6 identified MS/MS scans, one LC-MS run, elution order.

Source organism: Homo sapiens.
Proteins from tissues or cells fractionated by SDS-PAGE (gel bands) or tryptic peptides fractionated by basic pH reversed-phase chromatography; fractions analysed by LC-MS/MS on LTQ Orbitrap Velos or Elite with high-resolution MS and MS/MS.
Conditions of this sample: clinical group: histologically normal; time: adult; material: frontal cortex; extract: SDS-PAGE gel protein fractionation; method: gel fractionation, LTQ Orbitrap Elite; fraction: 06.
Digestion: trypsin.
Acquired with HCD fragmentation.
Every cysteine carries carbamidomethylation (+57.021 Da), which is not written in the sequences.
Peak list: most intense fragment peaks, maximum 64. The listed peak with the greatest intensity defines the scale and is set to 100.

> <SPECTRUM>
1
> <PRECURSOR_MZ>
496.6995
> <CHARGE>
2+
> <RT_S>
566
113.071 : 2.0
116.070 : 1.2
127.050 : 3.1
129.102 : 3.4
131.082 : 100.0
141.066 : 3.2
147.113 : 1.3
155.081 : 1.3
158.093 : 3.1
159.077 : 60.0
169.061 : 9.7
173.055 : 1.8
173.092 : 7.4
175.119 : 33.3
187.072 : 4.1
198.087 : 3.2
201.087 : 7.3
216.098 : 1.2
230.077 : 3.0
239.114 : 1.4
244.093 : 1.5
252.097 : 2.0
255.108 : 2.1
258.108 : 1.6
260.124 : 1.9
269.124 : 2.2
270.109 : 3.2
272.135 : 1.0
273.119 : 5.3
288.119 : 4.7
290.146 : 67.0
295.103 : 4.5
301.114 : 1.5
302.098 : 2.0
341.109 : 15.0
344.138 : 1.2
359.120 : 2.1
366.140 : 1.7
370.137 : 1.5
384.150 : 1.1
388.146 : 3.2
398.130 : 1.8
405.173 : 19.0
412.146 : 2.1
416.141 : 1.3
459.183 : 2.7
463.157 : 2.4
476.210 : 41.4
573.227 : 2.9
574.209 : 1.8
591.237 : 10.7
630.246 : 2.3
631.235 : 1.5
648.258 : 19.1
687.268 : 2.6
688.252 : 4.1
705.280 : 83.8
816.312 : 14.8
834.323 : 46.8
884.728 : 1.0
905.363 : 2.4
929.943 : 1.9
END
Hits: {"SAEGGDADDR": "99%"}
Molecular formula: C36H57N13O20
Peak assignments: a2+ 131.082 | b2-H2O+ 141.066 | y1-NH3+ 158.093 | b2+ 159.077 | internal-EG-H2O 169.061 | internal-GD 173.055 | internal-AE-CO 173.092 | y1+ 175.119 | internal-EG 187.072 | internal-AE 201.087 | internal-GGD 230.077 | internal-EGG 244.093 | internal-AEG 258.108 | a3+ 260.124 | b3-H2O+ 270.109 | y2-H2O+ 272.135 | y2-NH3+ 273.119 | b3+ 288.119 | y2+ 290.146 | internal-GGDA 301.114 | internal-DAD 302.098 | y7-H2O++ 344.138 | internal-EGGD 359.120 | b5-H2O+ 384.150 | y3-NH3+ 388.146 | y3+ 405.173 | y4-NH3+ 459.183 | y4+ 476.210 | y5-H2O+ 573.227 | y5-NH3+ 574.209 | y5+ 591.237 | y6-H2O+ 630.246 | y6-NH3+ 631.235 | y6+ 648.258 | y7-H2O+ 687.268 | y7-NH3+ 688.252 | y7+ 705.280 | y8-H2O+ 816.312 | y8+ 834.323 | y9+ 905.363

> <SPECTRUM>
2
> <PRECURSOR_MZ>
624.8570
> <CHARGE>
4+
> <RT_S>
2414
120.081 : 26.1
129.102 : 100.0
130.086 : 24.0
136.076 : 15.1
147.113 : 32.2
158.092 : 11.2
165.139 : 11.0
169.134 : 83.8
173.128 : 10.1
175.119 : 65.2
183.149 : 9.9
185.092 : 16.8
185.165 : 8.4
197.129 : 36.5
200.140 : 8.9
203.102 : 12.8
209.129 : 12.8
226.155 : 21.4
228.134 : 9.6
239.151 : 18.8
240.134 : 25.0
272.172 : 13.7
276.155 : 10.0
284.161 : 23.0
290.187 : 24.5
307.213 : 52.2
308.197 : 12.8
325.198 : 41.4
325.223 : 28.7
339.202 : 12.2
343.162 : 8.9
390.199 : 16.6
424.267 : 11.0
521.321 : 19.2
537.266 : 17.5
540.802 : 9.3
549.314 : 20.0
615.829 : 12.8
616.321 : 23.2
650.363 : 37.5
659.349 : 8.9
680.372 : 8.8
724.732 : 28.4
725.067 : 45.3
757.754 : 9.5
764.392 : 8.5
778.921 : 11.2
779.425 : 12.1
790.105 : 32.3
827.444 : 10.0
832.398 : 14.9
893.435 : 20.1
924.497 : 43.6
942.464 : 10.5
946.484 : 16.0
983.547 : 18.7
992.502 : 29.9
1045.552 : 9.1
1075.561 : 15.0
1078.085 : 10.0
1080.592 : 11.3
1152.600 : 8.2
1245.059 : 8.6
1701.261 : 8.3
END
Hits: {"KPVPARPPPPTNFPPPRPPPPSR": "90%"}
Molecular formula: C117H182N34O27
Peak assignments: imm. F 120.081 | y1-NH3+ 158.092 | y1+ 175.119 | b2-NH3+ 209.129 | b2+ 226.155 | b3-H2O+ 307.213 | b3-NH3+ 308.197 | internal-PAR 325.198 | b3+ 325.223 | internal-VPAR 424.267 | internal-PVPAR 521.321 | y10-NH3++ 540.802 | y10++ 549.314 | y6+ 650.363 | y20+++ 724.732 | y20+++ M+1 725.067 | y21+++ 757.754 | y14++ 778.921 | y14++ M+1 779.425 | y22+++ 790.105 | y15++ 827.444 | y17++ 924.497 | y9-NH3+ 983.547 | y20-NH3++ 1078.085 | y10-NH3+ 1080.592

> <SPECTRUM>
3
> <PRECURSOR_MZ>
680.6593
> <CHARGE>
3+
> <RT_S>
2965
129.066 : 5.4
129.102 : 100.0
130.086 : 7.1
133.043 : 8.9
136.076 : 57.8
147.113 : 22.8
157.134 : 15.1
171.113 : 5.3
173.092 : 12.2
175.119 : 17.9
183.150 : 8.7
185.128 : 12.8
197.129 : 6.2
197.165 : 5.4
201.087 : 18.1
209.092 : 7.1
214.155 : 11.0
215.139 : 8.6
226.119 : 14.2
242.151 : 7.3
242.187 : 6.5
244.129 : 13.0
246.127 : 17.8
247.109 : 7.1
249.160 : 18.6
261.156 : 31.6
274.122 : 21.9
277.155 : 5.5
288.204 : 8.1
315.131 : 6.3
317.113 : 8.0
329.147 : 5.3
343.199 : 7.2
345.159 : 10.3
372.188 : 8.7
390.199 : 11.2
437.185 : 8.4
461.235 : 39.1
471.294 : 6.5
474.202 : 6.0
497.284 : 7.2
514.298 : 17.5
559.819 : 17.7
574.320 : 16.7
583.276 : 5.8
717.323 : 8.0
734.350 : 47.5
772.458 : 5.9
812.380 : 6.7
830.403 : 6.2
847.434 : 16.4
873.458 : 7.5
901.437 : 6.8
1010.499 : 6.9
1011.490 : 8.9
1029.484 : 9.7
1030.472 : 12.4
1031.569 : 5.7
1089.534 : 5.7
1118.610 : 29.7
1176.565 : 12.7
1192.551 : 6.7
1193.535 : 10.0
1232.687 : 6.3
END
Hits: {"KVDKN[Deamidated]DEAEYICIAENK": "99%"}
Molecular formula: C86H138N22O33S
Peak assignments: y1-H2O+ 129.102 | y1-NH3+ 130.086 | imm. C(cam) 133.043 | imm. Y 136.076 | y1+ 147.113 | y2-NH3+ 244.129 | y2+ 261.156 | internal-AEN 315.131 | b3+ 343.199 | internal-CIA 345.159 | y3-H2O+ 372.188 | y3+ 390.199 | internal-YIC 437.185 | y4+ 461.235 | b4+ 471.294 | internal-CIAE 474.202 | y5+ 574.320 | y6-NH3+ 717.323 | y6+ 734.350 | b7-H2O+ 812.380 | y7+ 847.434 | y8+ 1010.499 | b9+ 1030.472 | b10+ 1193.535

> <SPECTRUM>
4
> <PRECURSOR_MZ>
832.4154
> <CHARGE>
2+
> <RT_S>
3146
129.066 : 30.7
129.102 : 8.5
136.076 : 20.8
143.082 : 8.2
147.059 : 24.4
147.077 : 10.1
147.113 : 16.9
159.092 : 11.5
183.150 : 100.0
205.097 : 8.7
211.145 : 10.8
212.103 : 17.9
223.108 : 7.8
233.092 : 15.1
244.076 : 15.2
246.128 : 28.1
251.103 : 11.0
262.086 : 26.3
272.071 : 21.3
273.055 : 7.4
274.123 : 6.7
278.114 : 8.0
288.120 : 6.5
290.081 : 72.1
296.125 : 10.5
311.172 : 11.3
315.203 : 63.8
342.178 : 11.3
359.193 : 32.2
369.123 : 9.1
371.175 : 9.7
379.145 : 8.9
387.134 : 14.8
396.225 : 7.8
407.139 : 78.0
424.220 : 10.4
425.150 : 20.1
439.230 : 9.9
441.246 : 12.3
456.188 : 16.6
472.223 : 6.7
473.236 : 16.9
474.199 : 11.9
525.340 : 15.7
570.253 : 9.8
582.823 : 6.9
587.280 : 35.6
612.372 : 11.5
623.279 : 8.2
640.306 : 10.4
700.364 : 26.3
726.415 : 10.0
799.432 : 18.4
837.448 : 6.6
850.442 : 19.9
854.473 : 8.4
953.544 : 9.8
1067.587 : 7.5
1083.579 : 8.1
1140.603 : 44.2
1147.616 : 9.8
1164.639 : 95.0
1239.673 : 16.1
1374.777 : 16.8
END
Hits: {"[Carbamyl]-YSMVGGNLVINNPDK": "90%"}
Molecular formula: C71H114N20O24S
Peak assignments: y1-H2O+ 129.102 | imm. Y 136.076 | y1+ 147.113 | internal-INN 342.178 | y3+ 359.193 | b3-H2O+ 407.139 | b3+ 425.150 | internal-INNP 439.230 | internal-VINN 441.246 | y4+ 473.236 | y5-NH3+ 570.253 | y5+ 587.280 | y6+ 700.364 | y7+ 799.432 | y10+ 1083.579 | y11+ 1140.603 | y12+ 1239.673
Likely interfering peptide: ECPIPNVQNSPIPAK [z=2] - b2+ 290.081 | y3+ 315.203 | b3+ 387.134 | y5+ 525.340 | y6+ 612.372 | y7+ 726.415 | y8+ 854.473 | y9+ 953.544 | y10+ 1067.587 | y11+ 1164.639 | y13+ 1374.777

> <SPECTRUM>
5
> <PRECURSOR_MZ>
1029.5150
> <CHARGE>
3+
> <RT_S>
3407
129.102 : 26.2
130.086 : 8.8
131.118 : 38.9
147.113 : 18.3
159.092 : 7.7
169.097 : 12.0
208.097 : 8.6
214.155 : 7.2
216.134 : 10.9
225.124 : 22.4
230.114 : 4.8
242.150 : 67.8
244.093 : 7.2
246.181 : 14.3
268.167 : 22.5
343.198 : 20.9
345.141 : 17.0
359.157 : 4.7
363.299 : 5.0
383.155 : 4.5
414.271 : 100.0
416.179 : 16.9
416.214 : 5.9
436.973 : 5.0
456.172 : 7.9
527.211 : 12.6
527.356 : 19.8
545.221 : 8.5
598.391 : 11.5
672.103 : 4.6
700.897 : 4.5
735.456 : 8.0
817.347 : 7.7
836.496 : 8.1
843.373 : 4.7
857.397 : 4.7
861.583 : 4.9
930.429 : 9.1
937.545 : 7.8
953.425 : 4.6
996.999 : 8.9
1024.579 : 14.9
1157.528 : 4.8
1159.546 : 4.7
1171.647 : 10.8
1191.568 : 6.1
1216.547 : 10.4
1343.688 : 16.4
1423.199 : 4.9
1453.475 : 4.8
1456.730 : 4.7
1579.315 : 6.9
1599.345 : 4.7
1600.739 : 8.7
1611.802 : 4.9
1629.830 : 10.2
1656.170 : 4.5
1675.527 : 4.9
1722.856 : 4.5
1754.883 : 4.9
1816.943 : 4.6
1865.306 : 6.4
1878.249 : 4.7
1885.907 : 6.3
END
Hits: {"LQTDQAEASKPTWGTQGDFSTTHALPAVK isolated at M+1": "90%"}
Molecular formula: C135H209N37O46
Peak assignments: y1-H2O+ 129.102 | y1-NH3+ 130.086 | y1+ 147.113 | imm. W 159.092 | internal-PA 169.097 | a2+ 214.155 | internal-SK 216.134 | b2-NH3+ 225.124 | internal-QT 230.114 | b2+ 242.150 | internal-DQ 244.093 | y2+ 246.181 | internal-PAV 268.167 | b3+ 343.198 | internal-QTD 345.141 | internal-AEAS 359.157 | y4+ 414.271 | internal-TDQA 416.179 | internal-EASK 416.214 | y5+ 527.356 | y6+ 598.391 | y7+ 735.456 | y8+ 836.496 | b8+ 857.397 | y9+ 937.545 | y10+ 1024.579 | y11+ 1171.647 | y13+ 1343.688 | y16-H2O+ 1611.802 | y16+ 1629.830

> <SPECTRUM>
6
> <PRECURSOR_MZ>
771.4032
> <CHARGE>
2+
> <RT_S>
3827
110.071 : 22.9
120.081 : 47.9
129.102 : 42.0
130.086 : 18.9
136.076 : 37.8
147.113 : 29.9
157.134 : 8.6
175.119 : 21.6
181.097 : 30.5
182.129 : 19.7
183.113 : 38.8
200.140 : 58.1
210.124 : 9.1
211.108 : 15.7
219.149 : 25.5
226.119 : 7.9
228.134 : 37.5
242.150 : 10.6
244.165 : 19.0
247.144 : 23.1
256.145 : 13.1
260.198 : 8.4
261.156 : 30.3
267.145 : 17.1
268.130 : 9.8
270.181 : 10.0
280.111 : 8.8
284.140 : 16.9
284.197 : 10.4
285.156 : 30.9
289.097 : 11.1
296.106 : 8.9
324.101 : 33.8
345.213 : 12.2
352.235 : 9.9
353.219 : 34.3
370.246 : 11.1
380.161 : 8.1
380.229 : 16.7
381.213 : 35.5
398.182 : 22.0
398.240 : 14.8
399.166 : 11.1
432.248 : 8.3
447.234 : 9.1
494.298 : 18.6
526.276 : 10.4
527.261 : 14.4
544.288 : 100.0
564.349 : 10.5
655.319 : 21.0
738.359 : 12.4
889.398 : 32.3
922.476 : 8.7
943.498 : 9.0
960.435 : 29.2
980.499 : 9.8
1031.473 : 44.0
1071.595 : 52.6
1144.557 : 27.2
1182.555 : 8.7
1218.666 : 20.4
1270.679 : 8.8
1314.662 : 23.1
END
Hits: {"QVGLLAAGCQPWNK": "90%"}
Molecular formula: C68H108N20O19S
Peak assignments: y1-H2O+ 129.102 | y1-NH3+ 130.086 | y1+ 147.113 | a2+ 200.140 | b2-H2O+ 210.124 | b2-NH3+ 211.108 | internal-QP 226.119 | b2+ 228.134 | internal-PW-CO 256.145 | y2+ 261.156 | b3-H2O+ 267.145 | b3-NH3+ 268.130 | internal-VGL 270.181 | internal-PW 284.140 | internal-GLL 284.197 | b3+ 285.156 | internal-CQ 289.097 | a4+ 370.246 | b4-H2O+ 380.229 | b4-NH3+ 381.213 | internal-PWN 398.182 | b4+ 398.240 | y3+ 447.234 | b5-NH3+ 494.298 | y4-H2O+ 526.276 | y4-NH3+ 527.261 | y4+ 544.288 | b6-H2O+ 564.349 | y5-NH3+ 655.319 | y7+ 889.398 | y8+ 960.435 | b10-H2O+ 980.499 | y9+ 1031.473 | y10+ 1144.557 | y12+ 1314.662